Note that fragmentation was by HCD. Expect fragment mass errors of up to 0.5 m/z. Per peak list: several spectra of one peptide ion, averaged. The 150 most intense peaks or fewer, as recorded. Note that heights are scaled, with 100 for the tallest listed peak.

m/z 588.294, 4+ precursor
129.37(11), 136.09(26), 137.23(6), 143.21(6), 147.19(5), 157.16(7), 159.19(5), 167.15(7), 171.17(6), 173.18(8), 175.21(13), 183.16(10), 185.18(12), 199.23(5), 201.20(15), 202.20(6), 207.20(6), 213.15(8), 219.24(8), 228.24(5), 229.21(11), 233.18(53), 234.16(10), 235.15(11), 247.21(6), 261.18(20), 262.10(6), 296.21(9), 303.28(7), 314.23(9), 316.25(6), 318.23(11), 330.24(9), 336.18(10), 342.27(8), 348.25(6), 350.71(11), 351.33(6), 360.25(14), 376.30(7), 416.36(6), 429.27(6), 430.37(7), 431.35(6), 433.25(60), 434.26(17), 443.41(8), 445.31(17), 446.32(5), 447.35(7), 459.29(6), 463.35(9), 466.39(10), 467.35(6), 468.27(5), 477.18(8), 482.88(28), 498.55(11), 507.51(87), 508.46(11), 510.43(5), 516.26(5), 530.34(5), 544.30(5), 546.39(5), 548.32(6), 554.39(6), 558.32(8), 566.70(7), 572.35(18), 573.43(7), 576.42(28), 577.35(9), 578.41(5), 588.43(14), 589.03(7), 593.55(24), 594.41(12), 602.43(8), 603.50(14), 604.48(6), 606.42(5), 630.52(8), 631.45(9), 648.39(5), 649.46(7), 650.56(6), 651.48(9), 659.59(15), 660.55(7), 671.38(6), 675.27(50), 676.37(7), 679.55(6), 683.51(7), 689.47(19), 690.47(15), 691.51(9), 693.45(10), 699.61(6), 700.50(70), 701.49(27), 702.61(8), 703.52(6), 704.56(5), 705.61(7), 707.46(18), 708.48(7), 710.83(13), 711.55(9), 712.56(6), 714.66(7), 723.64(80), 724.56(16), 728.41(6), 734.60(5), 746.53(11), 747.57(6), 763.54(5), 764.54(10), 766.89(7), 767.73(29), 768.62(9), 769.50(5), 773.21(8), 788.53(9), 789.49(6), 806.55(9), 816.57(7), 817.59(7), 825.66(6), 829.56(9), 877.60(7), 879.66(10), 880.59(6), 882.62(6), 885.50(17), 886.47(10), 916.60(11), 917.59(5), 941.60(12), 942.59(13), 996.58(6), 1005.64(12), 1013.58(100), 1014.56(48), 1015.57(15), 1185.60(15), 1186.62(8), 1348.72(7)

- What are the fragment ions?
  y1 at 147.19, y2 at 303.28, y3 at 466.39, y4 at 603.50, y5 at 700.50, y6 at 829.56, y7 at 916.60, y8 at 1013.58, y8²⁺ at 507.51, y10 at 1185.60, y10²⁺ at 593.55, y11 at 1348.72, y11²⁺ at 675.27, y12²⁺ at 723.64, b2 at 201.20, b3 at 348.25, b4 at 447.35, b5 at 576.42, b6 at 707.46, b7 at 806.55, y8-NH3 at 996.58, b2-H2O at 183.16, b3-H2O at 330.24, b6-H2O at 689.47, b7-H2O at 788.53, a2 at 173.18, imm Y at 136.09, b5 iso1 at 577.35, y4 iso1 at 604.48, y5 iso1 at 701.49, b6 iso1 at 708.48, b7-H2O iso1 at 789.49, y7 iso1 at 917.59, y8 iso1 at 1014.56, y10 iso1 at 1186.62

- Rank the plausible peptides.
  LSFVEMVVPYGDPSEPHYRK - secure

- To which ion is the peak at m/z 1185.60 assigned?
  That's y10 at m/z 1185.60, in other words the last 10 residues (GDPSEPHYRK), charge 1+.